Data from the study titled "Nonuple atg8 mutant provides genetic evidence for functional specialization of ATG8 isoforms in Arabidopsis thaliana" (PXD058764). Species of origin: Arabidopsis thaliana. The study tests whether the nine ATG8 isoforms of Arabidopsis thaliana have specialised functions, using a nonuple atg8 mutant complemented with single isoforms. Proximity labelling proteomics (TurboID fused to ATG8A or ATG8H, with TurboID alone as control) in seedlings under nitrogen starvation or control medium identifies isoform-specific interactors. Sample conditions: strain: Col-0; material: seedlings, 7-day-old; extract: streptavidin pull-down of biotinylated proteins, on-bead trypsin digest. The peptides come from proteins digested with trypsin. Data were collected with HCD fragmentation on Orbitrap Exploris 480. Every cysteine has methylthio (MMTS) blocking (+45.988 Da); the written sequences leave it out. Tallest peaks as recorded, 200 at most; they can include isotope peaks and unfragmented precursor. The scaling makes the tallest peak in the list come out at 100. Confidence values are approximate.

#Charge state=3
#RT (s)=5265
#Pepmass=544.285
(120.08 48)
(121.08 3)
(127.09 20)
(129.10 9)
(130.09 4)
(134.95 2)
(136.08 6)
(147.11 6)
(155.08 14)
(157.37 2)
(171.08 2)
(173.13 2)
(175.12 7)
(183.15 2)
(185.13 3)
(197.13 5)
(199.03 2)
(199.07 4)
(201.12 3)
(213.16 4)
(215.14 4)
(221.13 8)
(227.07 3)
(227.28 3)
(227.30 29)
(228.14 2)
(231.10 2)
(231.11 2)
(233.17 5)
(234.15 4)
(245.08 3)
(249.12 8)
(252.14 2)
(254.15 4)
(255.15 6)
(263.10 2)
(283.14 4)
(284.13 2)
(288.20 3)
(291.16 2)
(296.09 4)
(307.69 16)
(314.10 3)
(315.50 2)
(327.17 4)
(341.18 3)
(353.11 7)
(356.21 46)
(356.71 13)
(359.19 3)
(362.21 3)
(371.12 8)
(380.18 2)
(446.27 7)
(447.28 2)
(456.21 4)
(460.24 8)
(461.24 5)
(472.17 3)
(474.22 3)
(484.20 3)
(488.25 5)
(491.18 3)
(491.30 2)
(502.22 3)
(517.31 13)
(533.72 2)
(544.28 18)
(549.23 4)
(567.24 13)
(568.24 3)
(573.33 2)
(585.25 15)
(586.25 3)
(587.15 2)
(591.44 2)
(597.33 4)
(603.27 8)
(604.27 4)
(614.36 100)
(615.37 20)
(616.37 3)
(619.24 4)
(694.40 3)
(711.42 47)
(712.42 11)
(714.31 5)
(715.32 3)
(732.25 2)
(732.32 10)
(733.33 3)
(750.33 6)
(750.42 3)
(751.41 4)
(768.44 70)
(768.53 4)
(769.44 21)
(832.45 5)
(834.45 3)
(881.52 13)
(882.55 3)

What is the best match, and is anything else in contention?
EDSGLTFIGPPASAIR (99%)

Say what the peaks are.
175.12 is y1 +R; 288.20 is y2 +I; 446.27 is y4 +SA; 517.31 is y5 +A; 614.36 is y6 +P; 307.69 is y6++; 711.42 is y7 +P; 356.21 is y7++; 768.44 is y8 +G; 881.52 is y9 +I; 751.41 is y15++; 245.08 is b2 +ED; 502.22 is b5 +SGL; 603.27 is b6 +T; 750.33 is b7 +F; 597.33 is y6-NH3; 694.40 is y7-NH3; 227.07 is b2-H2O; 314.10 is b3-H2O; 371.12 is b4-H2O; 484.20 is b5-H2O; 585.25 is b6-H2O; 732.32 is b7-H2O; 474.22 is a5; 127.09 is int GP-CO; 155.08 is int GP; 185.13 is int AI; 197.13 is int LT-H2O; 215.14 is int LT; 221.13 is int TF-CO; 231.11 is int TF-H2O; 249.12 is int TF; 252.14 is int GPP; 327.17 is int PASA; 359.19 is int SGLT; 362.21 is int LTF; 120.08 is F immonium; 121.08 is F immonium isotope; 356.71 is y7++ isotope; 447.28 is y4 isotope; 586.25 is b6-H2O isotope; 604.27 is b6 isotope; 615.37 is y6 isotope; 616.37 is y6 2nd isotope; 712.42 is y7 isotope; 733.33 is b7-H2O isotope; 769.44 is y8 isotope

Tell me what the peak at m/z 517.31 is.
The ion y5 accounts for m/z 517.31: the last 5 residues (ASAIR), charge 1+.

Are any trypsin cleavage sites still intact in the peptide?
None were missed.